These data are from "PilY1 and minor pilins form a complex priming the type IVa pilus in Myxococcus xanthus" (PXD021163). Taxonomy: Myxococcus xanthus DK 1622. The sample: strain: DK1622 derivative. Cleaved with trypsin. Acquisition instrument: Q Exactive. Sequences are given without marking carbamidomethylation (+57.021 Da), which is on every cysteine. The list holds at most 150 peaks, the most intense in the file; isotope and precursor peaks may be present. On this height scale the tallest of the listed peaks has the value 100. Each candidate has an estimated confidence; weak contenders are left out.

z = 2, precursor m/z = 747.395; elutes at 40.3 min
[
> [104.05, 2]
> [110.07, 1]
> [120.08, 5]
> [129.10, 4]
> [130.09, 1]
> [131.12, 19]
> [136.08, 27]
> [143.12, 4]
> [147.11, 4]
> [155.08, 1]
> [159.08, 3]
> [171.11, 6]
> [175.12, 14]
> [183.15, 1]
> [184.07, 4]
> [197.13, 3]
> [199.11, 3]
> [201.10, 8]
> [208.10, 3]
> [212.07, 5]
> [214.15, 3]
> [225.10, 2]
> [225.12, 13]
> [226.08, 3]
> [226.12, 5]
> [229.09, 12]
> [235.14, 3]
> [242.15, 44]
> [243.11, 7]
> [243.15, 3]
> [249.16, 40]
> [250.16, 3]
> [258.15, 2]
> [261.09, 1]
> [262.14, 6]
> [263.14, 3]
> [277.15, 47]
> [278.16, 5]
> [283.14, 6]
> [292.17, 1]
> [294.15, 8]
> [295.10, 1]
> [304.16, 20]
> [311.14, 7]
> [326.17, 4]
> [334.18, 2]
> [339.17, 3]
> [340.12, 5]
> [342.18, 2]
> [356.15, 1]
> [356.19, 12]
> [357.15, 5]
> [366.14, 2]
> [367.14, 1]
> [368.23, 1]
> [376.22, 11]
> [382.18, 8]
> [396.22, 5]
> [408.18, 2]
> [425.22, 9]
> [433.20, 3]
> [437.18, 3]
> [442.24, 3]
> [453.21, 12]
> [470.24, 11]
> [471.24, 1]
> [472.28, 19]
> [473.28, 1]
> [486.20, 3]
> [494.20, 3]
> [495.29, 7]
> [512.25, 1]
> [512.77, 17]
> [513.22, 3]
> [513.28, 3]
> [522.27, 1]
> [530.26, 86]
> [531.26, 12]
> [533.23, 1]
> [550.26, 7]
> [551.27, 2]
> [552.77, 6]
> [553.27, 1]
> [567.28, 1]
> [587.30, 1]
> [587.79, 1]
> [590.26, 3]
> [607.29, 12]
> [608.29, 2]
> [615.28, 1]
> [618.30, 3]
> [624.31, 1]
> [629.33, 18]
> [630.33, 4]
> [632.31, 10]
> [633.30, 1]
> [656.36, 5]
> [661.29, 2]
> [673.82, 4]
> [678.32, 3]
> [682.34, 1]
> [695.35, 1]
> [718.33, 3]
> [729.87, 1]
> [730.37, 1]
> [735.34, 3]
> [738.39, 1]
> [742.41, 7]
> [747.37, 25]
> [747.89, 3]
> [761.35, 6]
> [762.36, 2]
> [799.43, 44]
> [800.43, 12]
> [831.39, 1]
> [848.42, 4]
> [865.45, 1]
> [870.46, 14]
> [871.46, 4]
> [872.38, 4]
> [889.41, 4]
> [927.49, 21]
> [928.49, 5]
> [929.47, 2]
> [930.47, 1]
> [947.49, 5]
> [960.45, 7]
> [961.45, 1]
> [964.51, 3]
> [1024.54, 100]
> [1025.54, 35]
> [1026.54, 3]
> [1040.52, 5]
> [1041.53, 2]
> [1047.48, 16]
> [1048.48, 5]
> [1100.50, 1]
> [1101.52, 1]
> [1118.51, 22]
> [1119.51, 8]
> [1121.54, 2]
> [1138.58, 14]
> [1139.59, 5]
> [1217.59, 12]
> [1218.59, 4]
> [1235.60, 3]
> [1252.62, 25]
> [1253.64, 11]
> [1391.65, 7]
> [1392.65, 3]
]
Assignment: LQNNPGAGLVPEER 90%
Modifications: none
Matched intensity: 59%
Bonds covered: 12 of 13
Source protein: Peptidase homolog, M20 family (MXAN_0255, Q1DFN7)
Protein positions: 25-38
Organism: Myxococcus xanthus
Residues whose order the peaks leave open: L1-Q2
What each peak is: y1 175.12 | y2 304.16 | y3 433.20 | y4 530.26 | y5 629.33 | y6 742.41 | y7 799.43 | y8 870.46 | y9 927.49 | y10 1024.54 | y10++ 512.77 | y11 1138.58 | y12 1252.62 | b2 242.15 | b3 356.19 | b4 470.24 | b5 567.28 | b6 624.31 | b9 865.45 | y4-H2O 512.25 | y4-NH3 513.22 | y12-NH3 1235.60 | y12-NH3++ 618.30 | y13-NH3++ 682.34 | b2-NH3 225.12 | b3-NH3 339.17 | b4-NH3 453.21 | b5-NH3 550.26 | b6-NH3 607.29 | b7-NH3 678.32 | b8-NH3 735.34 | b9-NH3 848.42 | b10-NH3 947.49 | a2 214.15 | a4 442.24 | p-H2O++ 738.39 | internal GL-CO 143.12 | internal PG 155.08 | internal GL 171.11 | internal VP 197.13 | internal NN-CO 201.10 | internal PGA 226.12 | internal NN 229.09 | internal QN 243.11 | internal VPE 326.17 | internal QNN 357.15 | internal PGAGL 396.22 | internal PGAGLV 495.29 | b2 iso1 243.15 | b4 iso1 471.24 | y10++ iso1 513.28 | y4 iso1 531.26 | b5-NH3 iso1 551.27 | b6-NH3 iso1 608.29 | y5 iso1 630.33 | y7 iso1 800.43 | y8 iso1 871.46 | y9 iso1 928.49 | y10 iso1 1025.54 | y10 iso2 1026.54 | y11 iso1 1139.59 | y12 iso1 1253.64